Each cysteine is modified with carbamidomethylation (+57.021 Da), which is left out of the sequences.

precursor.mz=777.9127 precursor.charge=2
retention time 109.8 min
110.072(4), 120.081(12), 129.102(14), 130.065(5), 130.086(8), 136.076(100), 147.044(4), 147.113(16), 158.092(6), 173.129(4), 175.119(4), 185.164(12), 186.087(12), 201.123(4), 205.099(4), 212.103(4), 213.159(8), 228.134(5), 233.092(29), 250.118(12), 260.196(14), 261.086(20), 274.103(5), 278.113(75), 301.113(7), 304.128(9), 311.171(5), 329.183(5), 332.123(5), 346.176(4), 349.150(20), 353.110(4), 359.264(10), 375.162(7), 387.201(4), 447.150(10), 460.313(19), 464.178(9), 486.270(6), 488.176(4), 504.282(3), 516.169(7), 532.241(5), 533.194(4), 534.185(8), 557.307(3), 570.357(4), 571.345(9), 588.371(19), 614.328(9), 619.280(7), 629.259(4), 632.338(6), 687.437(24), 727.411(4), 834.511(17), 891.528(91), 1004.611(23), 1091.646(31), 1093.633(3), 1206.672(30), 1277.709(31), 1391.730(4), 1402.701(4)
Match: YNADSLGFVQTVLK
Confidence in the match: near certain, 99%
Lower-ranked matches: none
Elemental formula: C71H111N17O22 | Theoretical neutral mass: 1553.8090 Da | Error: +1.2 ppm | Explained intensity: 83% | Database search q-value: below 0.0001 | Protein's organism: Bacillus atrophaeus | Residues the ladder does not order: Y1-N2
Annotation:
120.08  imm(F)
129.10  y1-H2O
130.09  y1-NH3
136.08  imm(Y)
147.11  y1
158.09  internal NA-CO
173.13  internal SL-CO
185.16  internal VL-CO
186.09  internal NA
201.12  internal SL
205.10  internal GF
213.16  internal VL
228.13  internal VQ
250.12  a2
260.20  y2
261.09  b2-NH3
274.10  internal ADS
278.11  b2
301.11  internal NAD
311.17  internal VQT-H2O
329.18  internal VQT
332.12  b3-NH3
349.15  b3
359.26  y3
447.15  b4-NH3
460.31  y4
464.18  b4
533.19  b5-H2O
534.19  b5-NH3
570.36  y5-H2O
571.35  y5-NH3
588.37  y5
687.44  y6
834.51  y7
891.53  y8
1004.61  y9
1091.65  y10
1206.67  y11
1277.71  y12

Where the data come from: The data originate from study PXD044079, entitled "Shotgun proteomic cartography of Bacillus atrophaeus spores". The sample material stems from Bacillus atrophaeus ATCC 9372. Sample details: strain: ATCC 9372; material: spores; extract: SDS-PAGE single band, trypsin digest. Protein digestion was performed with trypsin. Tandem mass spectra were obtained on Q Exactive HF.